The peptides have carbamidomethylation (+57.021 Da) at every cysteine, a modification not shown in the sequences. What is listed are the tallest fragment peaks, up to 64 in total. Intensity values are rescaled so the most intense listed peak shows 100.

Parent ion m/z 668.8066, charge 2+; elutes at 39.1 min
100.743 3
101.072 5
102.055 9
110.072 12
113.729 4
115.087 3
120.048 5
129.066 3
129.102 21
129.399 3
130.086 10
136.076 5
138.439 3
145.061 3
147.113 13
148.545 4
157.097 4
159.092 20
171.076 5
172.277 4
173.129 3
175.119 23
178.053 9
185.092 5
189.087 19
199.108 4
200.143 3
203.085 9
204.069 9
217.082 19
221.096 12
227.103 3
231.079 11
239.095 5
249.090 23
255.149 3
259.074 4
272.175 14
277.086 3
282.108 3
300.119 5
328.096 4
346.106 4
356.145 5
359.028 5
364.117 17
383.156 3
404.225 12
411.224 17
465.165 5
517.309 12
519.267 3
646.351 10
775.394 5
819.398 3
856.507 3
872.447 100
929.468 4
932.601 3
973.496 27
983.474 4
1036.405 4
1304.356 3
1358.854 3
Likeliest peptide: SEM[Oxidation]TPEELTQR - 0.99
Calculated mass: 1335.5976 Da; Backbone bonds with an ion: 8 of 10; Residues whose order the peaks leave open: S1-E2, T9-Q10
Interpreted peaks:
Imm-Q: 101.07
Imm-E: 102.06
y1: 175.12
a2: 189.09
int TP: 199.11
b2: 217.08
int M[Oxidation]T-CO: 221.10
int PE: 227.10
int M[Oxidation]T-H2O: 231.08
int M[Oxidation]T: 249.09
int EM[Oxidation]-H2O: 259.07
int EM[Oxidation]: 277.09
b3-CH4SO: 300.12
b3-H2O: 346.11
int PEE: 356.15
b3: 364.12
y3: 404.23
b4: 465.17
y4: 517.31
y5: 646.35
y6: 775.39
y7: 872.45
y8: 973.50

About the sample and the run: The enzyme used for digestion was trypsin. The spectra were recorded on Q Exactive.